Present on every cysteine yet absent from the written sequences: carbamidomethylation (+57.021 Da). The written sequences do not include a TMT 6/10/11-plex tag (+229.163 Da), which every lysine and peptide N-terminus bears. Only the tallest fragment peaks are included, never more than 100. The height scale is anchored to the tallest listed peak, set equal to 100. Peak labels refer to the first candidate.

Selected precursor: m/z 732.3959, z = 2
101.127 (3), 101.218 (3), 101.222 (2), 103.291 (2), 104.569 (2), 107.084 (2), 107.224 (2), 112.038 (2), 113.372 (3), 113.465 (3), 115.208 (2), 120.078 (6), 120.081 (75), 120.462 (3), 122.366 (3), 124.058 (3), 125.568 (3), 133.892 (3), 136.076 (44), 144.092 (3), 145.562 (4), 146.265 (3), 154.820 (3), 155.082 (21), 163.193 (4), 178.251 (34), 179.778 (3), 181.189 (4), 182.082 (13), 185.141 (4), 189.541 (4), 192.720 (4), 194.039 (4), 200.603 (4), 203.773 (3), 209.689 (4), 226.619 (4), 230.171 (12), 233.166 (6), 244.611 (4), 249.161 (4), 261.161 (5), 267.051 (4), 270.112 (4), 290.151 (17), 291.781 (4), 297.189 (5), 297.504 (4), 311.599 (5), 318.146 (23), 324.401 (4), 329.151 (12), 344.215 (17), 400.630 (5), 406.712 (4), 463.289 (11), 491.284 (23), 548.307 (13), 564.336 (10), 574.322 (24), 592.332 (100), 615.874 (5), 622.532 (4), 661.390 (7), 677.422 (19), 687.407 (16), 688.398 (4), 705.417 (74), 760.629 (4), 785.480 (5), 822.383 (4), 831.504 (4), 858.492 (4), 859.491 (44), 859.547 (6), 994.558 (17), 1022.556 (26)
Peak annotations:
- 182.08: y1
- 329.15: y2
- 344.22: b1
- 491.28: b2
- 592.33: b3
- 705.42: b4
- 859.49: b6
- 1022.56: b7
- 574.32: b3-H2O
- 687.41: b4-H2O
- 463.29: a2
- 564.34: a3
- 677.42: a4
- 994.56: a7
- 155.08: int(PG)
- 233.17: int(IF-CO)
- 261.16: int(IF)
- 318.15: int(PGY)
- 120.08: immonium F
- 136.08: immonium Y
- 230.17: intact tag
Suggested sequence: NFTIPGYIFY
Confidence: 99%
Alternatives: none found
Modifications: only the fixed ones
Calculated mass: 1462.7699 Da
Precursor mass error: +5.0 ppm
Matched intensity: 70%
Taxon: Desulfitobacterium hafniense
Order taken from the database: P5-G6

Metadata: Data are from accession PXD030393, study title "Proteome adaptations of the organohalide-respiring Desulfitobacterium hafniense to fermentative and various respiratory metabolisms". Source organism: Desulfitobacterium hafniense DCB-2. Recorded for this sample: strain: DCB-2; material: cells; extract: OFF-Gel peptide fraction; fraction: 02. Peptides were produced with trypsin as the protease. Peptides were fragmented with HCD and the spectra were recorded on Orbitrap Fusion Lumos.